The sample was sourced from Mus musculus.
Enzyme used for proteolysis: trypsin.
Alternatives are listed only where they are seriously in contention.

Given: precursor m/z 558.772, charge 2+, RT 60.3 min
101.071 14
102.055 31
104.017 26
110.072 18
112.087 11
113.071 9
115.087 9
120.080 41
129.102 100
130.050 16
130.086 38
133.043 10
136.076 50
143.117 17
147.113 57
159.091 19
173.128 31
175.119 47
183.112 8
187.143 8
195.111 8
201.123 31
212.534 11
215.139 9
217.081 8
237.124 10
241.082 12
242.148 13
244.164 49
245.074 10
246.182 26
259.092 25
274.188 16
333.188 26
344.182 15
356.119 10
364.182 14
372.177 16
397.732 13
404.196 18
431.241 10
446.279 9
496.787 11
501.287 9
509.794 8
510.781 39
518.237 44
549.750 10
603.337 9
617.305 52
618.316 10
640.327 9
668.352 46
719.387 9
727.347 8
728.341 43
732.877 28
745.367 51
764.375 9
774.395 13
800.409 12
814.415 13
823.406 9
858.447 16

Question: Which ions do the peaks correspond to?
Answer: 147.11 is y1 +K; 244.16 is y2 +P; 404.20 is y3 +C[+57.0215]; 518.24 is y4 +N; 617.31 is y5 +V; 745.37 is y6 +Q; 858.45 is y7 +I; 130.05 is b1 +[+27.9949]-T; 259.09 is b2 +E; 372.18 is b3 +I; 129.10 is y1-H2O; 130.09 is y1-NH3; 728.34 is y6-NH3; 241.08 is b2-H2O; 102.06 is a1; 344.18 is a3; 101.07 is imm. Q; 133.04 is imm. C(cam)

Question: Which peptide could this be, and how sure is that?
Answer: [+27.9949]-TEIQVNC[+57.0215]PK (prob. 85%)

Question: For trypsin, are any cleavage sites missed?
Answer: None were missed.

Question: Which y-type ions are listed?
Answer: y1, y2, y3, y4, y5, y6 and y7.

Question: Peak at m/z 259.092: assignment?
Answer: Peak at m/z 259.092, assigned b2: the first 2 residues (TE), charge 1+.